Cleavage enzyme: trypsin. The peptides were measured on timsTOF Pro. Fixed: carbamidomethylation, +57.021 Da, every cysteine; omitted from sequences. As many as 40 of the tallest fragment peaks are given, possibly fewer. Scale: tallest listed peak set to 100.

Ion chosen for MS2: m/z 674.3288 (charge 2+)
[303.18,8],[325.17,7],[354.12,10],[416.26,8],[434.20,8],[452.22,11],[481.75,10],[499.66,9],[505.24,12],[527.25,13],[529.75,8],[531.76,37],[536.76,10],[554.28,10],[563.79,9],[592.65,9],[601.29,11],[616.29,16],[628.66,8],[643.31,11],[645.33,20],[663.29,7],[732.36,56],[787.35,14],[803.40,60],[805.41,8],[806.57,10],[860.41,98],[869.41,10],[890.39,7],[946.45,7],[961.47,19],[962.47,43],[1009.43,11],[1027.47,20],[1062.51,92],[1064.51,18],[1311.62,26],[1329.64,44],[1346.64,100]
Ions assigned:
303.18	y2
416.26	y3
527.25	b6-H2O
531.76	y10++
601.29	y12-NH3++
616.29	b7
645.33	y5
732.36	y6
803.40	y7
860.41	y8
961.47	y9
1027.47	b11-H2O
1062.51	y10
Match: EGVTTGASNDIQR
Confidence: high
Lower-ranked matches: none found
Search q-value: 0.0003
Residues the ladder does not order: E1-V3, N9-D10, Q12-R13